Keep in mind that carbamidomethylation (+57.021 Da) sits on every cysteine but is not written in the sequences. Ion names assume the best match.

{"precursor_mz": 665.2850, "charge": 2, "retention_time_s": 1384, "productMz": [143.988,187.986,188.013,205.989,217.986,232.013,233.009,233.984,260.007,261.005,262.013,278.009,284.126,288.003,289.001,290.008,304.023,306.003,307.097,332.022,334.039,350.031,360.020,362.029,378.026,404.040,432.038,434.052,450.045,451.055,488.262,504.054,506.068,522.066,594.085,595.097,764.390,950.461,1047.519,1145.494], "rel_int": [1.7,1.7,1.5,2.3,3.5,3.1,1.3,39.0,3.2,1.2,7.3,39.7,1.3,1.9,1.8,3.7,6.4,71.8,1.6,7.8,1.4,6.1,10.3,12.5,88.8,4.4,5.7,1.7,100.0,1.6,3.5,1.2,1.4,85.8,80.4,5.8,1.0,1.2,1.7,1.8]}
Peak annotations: [(488.262, "y4-H3PO4")]
Matches:
1. GGAPADFQPS[Phospho]FR (confidence 0.60)

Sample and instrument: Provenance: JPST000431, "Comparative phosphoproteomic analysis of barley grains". Conditions of this sample: organism: Hordeum vulgare; material: seed embryo; extract: phosphopeptide enrichment (HAMMOC). Proteins were cut into peptides with trypsin. What were the spectra measured on? TripleTOF 5600.